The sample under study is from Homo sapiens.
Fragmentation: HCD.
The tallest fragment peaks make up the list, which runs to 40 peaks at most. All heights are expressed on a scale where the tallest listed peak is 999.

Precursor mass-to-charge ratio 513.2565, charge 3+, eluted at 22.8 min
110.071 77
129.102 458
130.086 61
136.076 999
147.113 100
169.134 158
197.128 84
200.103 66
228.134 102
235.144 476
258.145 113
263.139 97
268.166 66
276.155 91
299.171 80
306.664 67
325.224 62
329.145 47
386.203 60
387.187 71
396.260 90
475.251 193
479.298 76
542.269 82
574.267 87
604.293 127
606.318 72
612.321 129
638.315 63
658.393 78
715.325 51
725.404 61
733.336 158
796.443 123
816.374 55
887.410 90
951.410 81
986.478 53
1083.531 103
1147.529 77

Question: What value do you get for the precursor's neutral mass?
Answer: 1536.748 Da, which is the difference m/z − 1.00728 multiplied by 3.

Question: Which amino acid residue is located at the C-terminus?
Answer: K, lysine.

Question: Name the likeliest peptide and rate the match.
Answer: YVKPVAM[+15.9949]EEAQEK - 0.99

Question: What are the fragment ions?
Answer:
* 136.076 = immonium Y
* 235.144 = a2
* 129.102 = y1-H2O
* 475.251 = y4
* 169.134 = int(PV-CO)
* 733.336 = y6
* 604.293 = y5
* 258.145 = y2-H2O
* 1083.531 = y10-CH4SO
* 147.113 = y1
* 263.139 = b2
* 276.155 = y2
* 887.410 = y8-CH4SO
* 396.260 = int(KPVA)
* 574.267 = y10²⁺
* 197.128 = int(PV)
* 542.269 = y10-CH4SO²⁺
* 951.410 = y8
* 658.393 = b6
* 1147.529 = y10
* 606.318 = y11-CH4SO²⁺
* 387.187 = y3-NH3
* 268.166 = int(PVA)
* 200.103 = int(AQ)
* 638.315 = y11²⁺
* 325.224 = int(VKP)
* 130.086 = y1-NH3
* 386.203 = y3-H2O
* 816.374 = y7-CH4SO
* 986.478 = y9-CH4SO
* 715.325 = y6-H2O
* 329.145 = int(EAQ)